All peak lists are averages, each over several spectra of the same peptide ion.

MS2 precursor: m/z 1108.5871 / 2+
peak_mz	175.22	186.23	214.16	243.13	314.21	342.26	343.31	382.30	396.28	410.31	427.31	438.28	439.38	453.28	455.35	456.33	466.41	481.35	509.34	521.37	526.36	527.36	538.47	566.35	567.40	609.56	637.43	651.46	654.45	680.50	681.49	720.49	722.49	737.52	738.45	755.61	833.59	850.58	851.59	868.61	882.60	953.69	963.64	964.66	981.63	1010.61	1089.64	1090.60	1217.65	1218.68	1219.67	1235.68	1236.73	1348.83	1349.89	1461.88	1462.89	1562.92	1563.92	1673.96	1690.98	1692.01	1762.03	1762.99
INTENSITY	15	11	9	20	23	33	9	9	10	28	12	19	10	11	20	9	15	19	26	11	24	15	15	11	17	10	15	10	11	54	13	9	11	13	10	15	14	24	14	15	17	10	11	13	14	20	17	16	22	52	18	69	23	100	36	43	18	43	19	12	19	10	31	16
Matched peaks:
| m/z | ion |
|---|---|
| 175.22 | y1 +R |
| 466.41 | y4 +GSF |
| 567.40 | y5 +T |
| 680.50 | y6 +L |
| 882.60 | y8 +SD |
| 1010.61 | y10 +GA |
| 1235.68 | y12 +QP |
| 1348.83 | y13 +L |
| 1461.88 | y14 +L |
| 1562.92 | y15 +T |
| 1690.98 | y16 +Q |
| 1762.03 | y17 +A |
| 243.13 | b3 +GAN |
| 342.26 | b4 +V |
| 455.35 | b5 +L |
| 526.36 | b6 +A |
| 654.45 | b7 +Q |
| 755.61 | b8 +T |
| 868.61 | b9 +L |
| 981.63 | b10 +L |
| 1089.64 | y11-H2O |
| 1217.65 | y12-H2O |
| 1218.68 | y12-NH3 |
| 609.56 | y12-H2O++ |
| 722.49 | y14-H2O++ |
| 1673.96 | y16-NH3 |
| 438.28 | b5-NH3 |
| 509.34 | b6-NH3 |
| 637.43 | b7-NH3 |
| 737.52 | b8-H2O |
| 850.58 | b9-H2O |
| 963.64 | b10-H2O |
| 964.66 | b10-NH3 |
| 314.21 | a4 |
| 427.31 | a5 |
| 953.69 | a10 or y9 |
| 681.49 | y6 iso1 |
| 1219.67 | y12-NH3 iso1 |
| 1236.73 | y12 iso1 |
| 1349.89 | y13 iso1 |
| 1462.89 | y14 iso1 |
| 1563.92 | y15 iso1 |
| 1692.01 | y16 iso1 |
| 1762.99 | y17 iso1 |
Assignment: GANVLAQTLLQPGASDLTGSFR
How sure: 99%
PTMs: none
Elemental formula: C96H158N28O32
Calculated mass: 2215.1597 Da
Intensity explained: 81%
Order not shown by the fragments: G1-N3, Q11-P12, G13-A14, S15-D16, G19-F21

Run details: The sample material stems from Zea mays. Tandem mass spectra were obtained by HCD. Fragment masses are of low resolution, good to about 0.5 m/z.